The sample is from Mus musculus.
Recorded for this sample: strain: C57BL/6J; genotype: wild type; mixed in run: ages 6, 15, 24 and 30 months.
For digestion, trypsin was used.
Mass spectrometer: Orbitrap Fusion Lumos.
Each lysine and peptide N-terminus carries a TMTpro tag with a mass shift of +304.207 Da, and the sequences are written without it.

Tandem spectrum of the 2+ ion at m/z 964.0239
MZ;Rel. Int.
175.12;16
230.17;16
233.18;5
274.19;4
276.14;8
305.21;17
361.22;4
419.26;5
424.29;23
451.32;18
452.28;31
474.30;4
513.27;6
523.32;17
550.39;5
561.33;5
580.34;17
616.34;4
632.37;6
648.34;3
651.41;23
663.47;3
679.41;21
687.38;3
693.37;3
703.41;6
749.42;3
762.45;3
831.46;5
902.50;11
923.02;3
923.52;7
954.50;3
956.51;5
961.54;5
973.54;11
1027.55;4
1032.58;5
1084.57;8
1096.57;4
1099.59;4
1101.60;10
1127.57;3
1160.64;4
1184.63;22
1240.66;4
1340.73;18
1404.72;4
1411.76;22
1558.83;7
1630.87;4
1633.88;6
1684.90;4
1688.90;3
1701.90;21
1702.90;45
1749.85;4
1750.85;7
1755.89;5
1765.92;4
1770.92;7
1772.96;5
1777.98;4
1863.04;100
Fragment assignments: {"y1": 175.12, "y2": 274.19, "y3": 361.22, "y4": 474.30, "y5": 561.33, "y6": 632.37, "y7": 703.41, "y8": 831.46, "y9": 902.50, "y10": 973.54, "y11": 1101.60, "y14": 1404.72, "b1": 452.28, "b2": 523.32, "b3": 580.34, "b4": 679.41, "b6": 954.50, "b8": 1096.57, "y10-NH3": 956.51, "y11-NH3": 1084.57, "y12-CH4SO": 1184.63, "y14-CH4SO": 1340.73, "y15-CH4SO": 1411.76, "b5-CH4SO": 762.45, "b7-CH4SO": 961.54, "b8-CH4SO": 1032.58, "b9-CH4SO": 1160.64, "a1": 424.29, "a4": 651.41, "whole tag": 305.21}
Suggested sequence: FAGVM(+15.99)QAAQAASISVR (confident)
Chemical formula: C77[13C]7H140N22[15N]2O25S | Monoisotopic mass: 1926.0318 Da | Share of listed intensity explained: 50% | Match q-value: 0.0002 | Source protein: Hydroxymethylglutaryl-CoA lyase, mitochondrial (Hmgcl, P38060) | Position in protein: 150-165 | Organism: Mus musculus | Observed mass: 1926.033 Da